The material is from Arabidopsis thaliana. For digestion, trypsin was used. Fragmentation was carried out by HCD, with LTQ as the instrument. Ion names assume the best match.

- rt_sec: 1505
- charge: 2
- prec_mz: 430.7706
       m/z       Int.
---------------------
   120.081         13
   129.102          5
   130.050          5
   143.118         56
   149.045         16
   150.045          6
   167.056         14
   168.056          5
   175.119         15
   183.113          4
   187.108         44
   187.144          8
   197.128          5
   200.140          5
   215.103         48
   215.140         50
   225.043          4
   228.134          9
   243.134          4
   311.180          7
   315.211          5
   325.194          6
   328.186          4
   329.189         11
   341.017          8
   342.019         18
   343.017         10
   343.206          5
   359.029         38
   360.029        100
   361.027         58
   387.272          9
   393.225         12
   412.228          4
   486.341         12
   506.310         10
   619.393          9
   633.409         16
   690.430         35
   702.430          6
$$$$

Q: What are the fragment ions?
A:
175.119	y1 +R
387.272	y3 +VL
486.341	y4 +V
633.409	y5 +F
690.430	y6 +G
228.134	b2 +[Carbamidomethyl]-LG
143.118	a1
200.140	a2
120.081	imm. F

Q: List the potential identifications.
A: [Carbamidomethyl]-LGFVVLR
Estimated probability: 85%

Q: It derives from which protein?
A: Aspartate--tRNA ligase 2, cytoplasmic (IBI1, Q9M084), residues 126 to 132; number of other genes with the same peptide: 1.

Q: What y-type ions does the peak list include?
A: y1, y3, y4, y5 and y6.

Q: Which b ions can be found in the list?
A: b2.